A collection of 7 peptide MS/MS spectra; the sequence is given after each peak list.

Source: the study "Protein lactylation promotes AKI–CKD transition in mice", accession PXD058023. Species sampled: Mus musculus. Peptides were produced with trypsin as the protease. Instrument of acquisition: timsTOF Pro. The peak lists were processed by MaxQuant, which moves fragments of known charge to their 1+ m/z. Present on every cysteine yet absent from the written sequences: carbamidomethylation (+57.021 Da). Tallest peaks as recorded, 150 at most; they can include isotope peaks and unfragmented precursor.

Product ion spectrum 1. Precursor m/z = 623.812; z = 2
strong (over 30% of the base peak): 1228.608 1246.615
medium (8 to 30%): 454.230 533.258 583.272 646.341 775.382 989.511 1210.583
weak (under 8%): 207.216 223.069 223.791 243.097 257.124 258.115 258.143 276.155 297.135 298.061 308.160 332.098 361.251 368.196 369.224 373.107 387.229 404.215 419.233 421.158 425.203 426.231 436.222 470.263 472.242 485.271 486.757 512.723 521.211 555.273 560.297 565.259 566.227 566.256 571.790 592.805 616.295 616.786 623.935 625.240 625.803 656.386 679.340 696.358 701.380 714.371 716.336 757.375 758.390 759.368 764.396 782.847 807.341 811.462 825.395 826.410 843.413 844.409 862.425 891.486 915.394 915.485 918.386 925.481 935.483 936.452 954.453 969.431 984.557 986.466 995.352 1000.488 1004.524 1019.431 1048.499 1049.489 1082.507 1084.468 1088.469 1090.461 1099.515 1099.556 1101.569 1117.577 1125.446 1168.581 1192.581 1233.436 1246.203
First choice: EQK(+86.04)ELEQEK, 90%
Calculated monoisotopic mass: 1245.6089 Da
Explained intensity: 65%
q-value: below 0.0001
Stretches of unproven order: E8-K9
Peak assignments: y2 = 276.16, y3 = 404.22, y4 = 533.26, y5 = 646.34, y6 = 775.38, y7 = 989.51, y8 = 1117.58, b3 = 472.24, b5 = 714.37, b6 = 843.41, y2-H2O = 258.14, y6-H2O = 757.38, y8-H2O = 1099.56, b3-H2O = 454.23, b4-H2O = 583.27, b5-H2O = 696.36, b6-H2O = 825.40, b7-NH3 = 954.45, b8-H2O = 1082.51, parent = 1246.62, b6+i = 844.41

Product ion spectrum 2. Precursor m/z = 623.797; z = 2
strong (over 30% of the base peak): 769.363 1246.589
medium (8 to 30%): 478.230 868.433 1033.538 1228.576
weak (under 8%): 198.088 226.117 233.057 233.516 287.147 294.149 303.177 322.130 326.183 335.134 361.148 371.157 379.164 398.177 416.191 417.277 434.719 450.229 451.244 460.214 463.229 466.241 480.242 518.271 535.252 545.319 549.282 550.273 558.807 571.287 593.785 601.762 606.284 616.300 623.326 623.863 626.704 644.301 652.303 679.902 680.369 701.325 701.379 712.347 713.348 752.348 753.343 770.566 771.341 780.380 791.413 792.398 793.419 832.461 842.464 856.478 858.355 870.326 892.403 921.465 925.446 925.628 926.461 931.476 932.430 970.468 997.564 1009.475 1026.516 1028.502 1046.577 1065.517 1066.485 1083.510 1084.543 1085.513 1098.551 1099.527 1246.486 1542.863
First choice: YGTGVGYCK(+86.04)R, 90%
Calculated monoisotopic mass: 1245.5812 Da
Explained intensity: 59%
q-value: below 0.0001
Stretches of unproven order: K9-R10
Peak assignments: y3 = 549.28, y4 = 712.35, y5 = 769.36, y6 = 868.43, y6²⁺ = 434.72, y7 = 925.45, y7²⁺ = 463.23, y8 = 1026.52, y9 = 1083.51, b4 = 379.16, b5 = 478.23, b6 = 535.25, b8 = 858.36, y5-NH3 = 752.35, y8-NH3 = 1009.48, y9-H2O = 1065.52, y9-NH3 = 1066.49, b4-H2O = 361.15, b5-H2O = 460.21, a3 = 294.15, parent = 1246.59

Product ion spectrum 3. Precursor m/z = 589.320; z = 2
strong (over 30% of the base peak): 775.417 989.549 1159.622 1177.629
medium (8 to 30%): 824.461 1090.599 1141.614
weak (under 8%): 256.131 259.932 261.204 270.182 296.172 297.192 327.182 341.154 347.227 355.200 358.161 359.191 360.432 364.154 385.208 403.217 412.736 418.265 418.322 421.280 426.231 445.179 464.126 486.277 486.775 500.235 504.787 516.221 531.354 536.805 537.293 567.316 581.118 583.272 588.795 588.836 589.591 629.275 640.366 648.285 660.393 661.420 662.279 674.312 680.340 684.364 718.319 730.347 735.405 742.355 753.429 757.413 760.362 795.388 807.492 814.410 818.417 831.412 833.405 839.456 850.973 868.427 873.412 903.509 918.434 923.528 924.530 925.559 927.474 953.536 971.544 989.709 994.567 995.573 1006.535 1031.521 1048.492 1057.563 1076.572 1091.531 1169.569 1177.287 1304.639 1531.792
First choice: STK(+86.04)DELASLK, 90%
Calculated monoisotopic mass: 1176.6238 Da
Explained intensity: 63%
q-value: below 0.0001
Stretches of unproven order: none
Peak assignments: y3 = 347.23, y4 = 418.27, y5 = 531.35, y6 = 660.39, y7 = 775.42, y8 = 989.55, y9 = 1090.60, b3 = 403.22, b6 = 760.36, b7 = 831.41, b8 = 918.43, b9 = 1031.52, y7-H2O = 757.41, y8-H2O = 971.54, y8-H2O²⁺ = 486.28, y8-NH3²⁺ = 486.78, y9-H2O²⁺ = 536.81, y9-NH3²⁺ = 537.29, b3-H2O = 385.21, b4-H2O = 500.24, b5-H2O = 629.28, b6-H2O = 742.36, parent = 1177.63, DEL internal = 358.16

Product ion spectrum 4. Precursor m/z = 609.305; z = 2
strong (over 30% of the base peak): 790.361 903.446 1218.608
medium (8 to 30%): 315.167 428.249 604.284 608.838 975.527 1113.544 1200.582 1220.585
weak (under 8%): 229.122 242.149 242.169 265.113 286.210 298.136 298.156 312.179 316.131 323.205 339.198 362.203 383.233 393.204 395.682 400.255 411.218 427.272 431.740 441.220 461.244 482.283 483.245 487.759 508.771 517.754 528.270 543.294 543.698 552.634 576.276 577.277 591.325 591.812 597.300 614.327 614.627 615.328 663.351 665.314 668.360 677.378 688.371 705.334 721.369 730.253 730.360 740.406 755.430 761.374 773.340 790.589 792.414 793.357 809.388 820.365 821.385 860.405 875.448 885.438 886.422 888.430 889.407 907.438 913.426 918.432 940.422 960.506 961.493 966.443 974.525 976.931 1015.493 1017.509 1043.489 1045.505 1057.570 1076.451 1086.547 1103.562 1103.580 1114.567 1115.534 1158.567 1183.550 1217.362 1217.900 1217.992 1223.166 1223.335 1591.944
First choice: NK(+72.02)IWYEHR, 90%
Calculated monoisotopic mass: 1216.5989 Da
Explained intensity: 41%
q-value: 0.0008
Stretches of unproven order: none
Peak assignments: y2 = 312.18, y3 = 441.22, y4 = 604.28, y5 = 790.36, y5²⁺ = 395.68, y6 = 903.45, y7 = 1103.56, b2 = 315.17, b3 = 428.25, b4 = 614.33, b7 = 1043.49, y5-NH3 = 773.34, y6-H2O = 885.44, y6-NH3 = 886.42, y7-NH3 = 1086.55, b2-NH3 = 298.14, b3-NH3 = 411.22, b4-NH3 = 597.30, b6-H2O = 888.43, b6-NH3 = 889.41, a3 = 400.26, a7 = 1015.49, K(+72.02)IWY internal = 663.35

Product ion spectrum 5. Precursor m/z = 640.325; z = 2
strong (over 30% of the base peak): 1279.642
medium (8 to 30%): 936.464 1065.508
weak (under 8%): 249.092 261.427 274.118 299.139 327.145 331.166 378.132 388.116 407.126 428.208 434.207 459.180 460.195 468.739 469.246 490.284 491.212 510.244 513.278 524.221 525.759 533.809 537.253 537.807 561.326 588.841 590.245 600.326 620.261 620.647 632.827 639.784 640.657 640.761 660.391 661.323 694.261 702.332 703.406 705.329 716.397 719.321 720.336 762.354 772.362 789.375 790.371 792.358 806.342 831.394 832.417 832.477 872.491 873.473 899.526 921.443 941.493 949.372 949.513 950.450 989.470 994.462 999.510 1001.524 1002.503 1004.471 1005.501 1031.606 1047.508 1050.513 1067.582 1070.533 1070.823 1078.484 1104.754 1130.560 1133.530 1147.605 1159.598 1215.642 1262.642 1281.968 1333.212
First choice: TLEM(+15.99)EVAK(+86.04)EK, 85%
Calculated monoisotopic mass: 1278.6377 Da
Explained intensity: 69%
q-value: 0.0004
Stretches of unproven order: T1-L2, K8-E9
Peak assignments: y3 = 490.28, y4 = 561.33, y5 = 660.39, y7 = 936.46, y7²⁺ = 468.74, y8 = 1065.51, b4 = 491.21, b5 = 620.26, b6 = 719.32, b7 = 790.37, b9 = 1133.53, y8-H2O = 1047.51, b7-H2O = 772.36, parent = 1279.64

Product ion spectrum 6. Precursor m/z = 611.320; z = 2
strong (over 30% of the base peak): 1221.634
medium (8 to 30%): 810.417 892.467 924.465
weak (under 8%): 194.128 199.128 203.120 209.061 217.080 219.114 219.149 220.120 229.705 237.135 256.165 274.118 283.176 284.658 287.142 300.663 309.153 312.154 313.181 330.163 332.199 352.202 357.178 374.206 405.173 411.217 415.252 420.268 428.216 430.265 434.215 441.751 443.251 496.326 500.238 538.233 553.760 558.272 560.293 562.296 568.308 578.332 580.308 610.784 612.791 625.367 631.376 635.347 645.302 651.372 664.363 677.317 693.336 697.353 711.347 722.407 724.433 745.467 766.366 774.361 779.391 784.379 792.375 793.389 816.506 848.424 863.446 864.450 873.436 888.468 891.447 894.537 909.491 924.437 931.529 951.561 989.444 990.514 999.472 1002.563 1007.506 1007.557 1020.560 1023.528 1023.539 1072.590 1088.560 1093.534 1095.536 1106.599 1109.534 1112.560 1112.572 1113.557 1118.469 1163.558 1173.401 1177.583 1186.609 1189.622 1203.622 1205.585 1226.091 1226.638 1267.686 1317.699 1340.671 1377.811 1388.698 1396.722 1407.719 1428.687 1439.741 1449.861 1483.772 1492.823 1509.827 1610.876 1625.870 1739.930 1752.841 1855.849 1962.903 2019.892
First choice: K(+86.04)DIDSFVPSK, 90%
Calculated monoisotopic mass: 1220.6289 Da
Explained intensity: 50%
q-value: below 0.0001
Stretches of unproven order: P8-K10
Peak assignments: y4 = 430.27, y6 = 664.36, y7 = 779.39, y8 = 892.47, y9 = 1007.51, b2 = 330.16, b3 = 443.25, b4 = 558.27, b5 = 645.30, b6 = 792.38, b7 = 891.45, y3-H2O = 313.18, b2-H2O = 312.15, b6-H2O = 774.36, b7-H2O = 873.44, a3 = 415.25, a7 = 863.45, parent = 1221.63

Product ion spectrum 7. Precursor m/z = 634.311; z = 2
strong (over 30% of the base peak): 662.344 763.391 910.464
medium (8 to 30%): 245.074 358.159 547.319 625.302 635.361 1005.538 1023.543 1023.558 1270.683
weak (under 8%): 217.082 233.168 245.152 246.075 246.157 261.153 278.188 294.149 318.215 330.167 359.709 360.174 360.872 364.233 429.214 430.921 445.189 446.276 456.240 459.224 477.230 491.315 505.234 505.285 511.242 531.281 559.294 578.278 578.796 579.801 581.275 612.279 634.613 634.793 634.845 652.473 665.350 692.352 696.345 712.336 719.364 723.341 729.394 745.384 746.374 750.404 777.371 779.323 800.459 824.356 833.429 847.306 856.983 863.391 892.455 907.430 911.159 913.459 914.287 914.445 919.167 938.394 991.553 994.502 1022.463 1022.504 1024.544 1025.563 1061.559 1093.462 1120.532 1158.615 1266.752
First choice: DELFTDTK(+72.02)AR, 90%
Calculated monoisotopic mass: 1266.6092 Da
Explained intensity: 64%
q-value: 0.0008
Stretches of unproven order: D1-E2, A9-R10
Peak assignments: y2 = 246.16, y3 = 446.28, y4 = 547.32, y5 = 662.34, y6 = 763.39, y7 = 910.46, y8 = 1023.54, b2 = 245.07, b3 = 358.16, b4 = 505.23, b8 = 1022.46, y6-H2O = 745.38, y6-NH3 = 746.37, y7-H2O = 892.46, y8-H2O = 1005.54, a2 = 217.08, a3 = 330.17, a4 = 477.23, parent-H2O²⁺ = 625.30, y8+i = 1024.54